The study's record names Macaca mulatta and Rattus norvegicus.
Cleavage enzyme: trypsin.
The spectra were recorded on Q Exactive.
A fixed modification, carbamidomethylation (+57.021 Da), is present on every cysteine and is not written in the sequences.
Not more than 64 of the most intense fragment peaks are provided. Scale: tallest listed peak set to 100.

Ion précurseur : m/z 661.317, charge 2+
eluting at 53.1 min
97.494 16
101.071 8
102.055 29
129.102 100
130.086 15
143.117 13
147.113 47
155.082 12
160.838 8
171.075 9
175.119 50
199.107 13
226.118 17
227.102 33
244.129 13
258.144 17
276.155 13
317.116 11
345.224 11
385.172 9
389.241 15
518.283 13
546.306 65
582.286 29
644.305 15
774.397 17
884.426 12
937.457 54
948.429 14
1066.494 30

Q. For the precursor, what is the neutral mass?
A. M = (m/z − 1.00728) × 2 = 1320.619 Da.

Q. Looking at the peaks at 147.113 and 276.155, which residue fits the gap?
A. Gap: 129.042 | Match: glutamate (E) | Residue mass: 129.043

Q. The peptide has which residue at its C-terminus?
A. The residue is lysine (K).

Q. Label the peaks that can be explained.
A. {"Imm-Q": 101.071, "Imm-E": 102.055, "y1-H2O": 129.102, "y1-NH3": 130.086, "y1": 147.113, "y2-H2O": 258.144, "y2": 276.155, "b4": 385.172, "y3": 389.241, "y4": 518.283, "y9^2+": 582.286, "y6": 774.397, "y7": 937.457, "y8": 1066.494}

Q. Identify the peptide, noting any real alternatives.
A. TGPEYQQELEK (99%)

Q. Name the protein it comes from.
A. ATP synthase peripheral stalk subunit F6, mitochondrial (ATP5PF, F7E138, Macaca mulatta), residues 71 to 81 (other genes whose proteins hold it: 1).

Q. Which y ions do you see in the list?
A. y1, y2, y3, y4, y6, y7, y8 and y9.

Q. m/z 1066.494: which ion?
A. m/z 1066.494 = y8; the last 8 residues (EYQQELEK), charge 1+.

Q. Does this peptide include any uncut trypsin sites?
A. Zero missed sites.